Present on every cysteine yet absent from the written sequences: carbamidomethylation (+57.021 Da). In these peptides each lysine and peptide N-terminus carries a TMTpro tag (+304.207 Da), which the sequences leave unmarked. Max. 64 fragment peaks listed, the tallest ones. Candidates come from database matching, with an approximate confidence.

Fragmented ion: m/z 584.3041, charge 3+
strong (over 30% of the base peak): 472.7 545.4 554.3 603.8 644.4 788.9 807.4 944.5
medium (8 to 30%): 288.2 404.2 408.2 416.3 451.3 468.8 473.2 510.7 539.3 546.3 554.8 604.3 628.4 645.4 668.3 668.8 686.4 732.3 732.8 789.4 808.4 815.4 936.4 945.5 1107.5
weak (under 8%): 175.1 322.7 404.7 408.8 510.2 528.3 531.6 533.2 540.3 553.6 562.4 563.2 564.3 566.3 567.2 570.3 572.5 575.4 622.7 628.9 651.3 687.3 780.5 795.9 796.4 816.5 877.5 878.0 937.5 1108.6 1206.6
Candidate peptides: {"AYFEEYVEQLR": "99%"}
Modified residues: only the fixed ones
Chemical formula: C75[13C]7H120N16[15N]2O24
Calculated monoisotopic mass: 1749.8898 Da
Error: +0.4 ppm
Share of listed intensity explained: 73%
Cleavages seen: 9 of 10
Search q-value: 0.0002
Organism: Streptomyces formicae
Measured neutral mass: 1749.890 Da
Residues whose order the peaks leave open: A1-Y2
Ions assigned:
175.1 y1
288.2 y2
322.7 y5++
404.2 y6++
408.2 b4++
416.3 y3
468.8 y7++
472.7 b5++
528.3 y4-NH3
533.2 y8++
539.3 b2
540.3 b2 iso1
545.4 y4
546.3 y4 iso1
554.3 b6++
603.8 b7++
644.4 y5
645.4 y5 iso1
668.8 b8++
686.4 b3
687.3 b3 iso1
732.8 b9++
788.9 b10++
807.4 y6
808.4 y6 iso1
815.4 b4
816.5 b4 iso1
936.4 y7
937.5 y7 iso1
944.5 b5
945.5 b5 iso1
1107.5 b6
1108.6 b6 iso1
1206.6 b7

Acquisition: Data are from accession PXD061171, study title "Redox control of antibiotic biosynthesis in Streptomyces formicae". This one is from Streptomyces formicae. Sample conditions: material: whole-cell biomass; medium: SFM agar; time: 5 days growth. Protein digestion was performed with trypsin. Instrument = Orbitrap Eclipse; fragmentation = CID. Expect fragment mass errors of up to 0.5 m/z.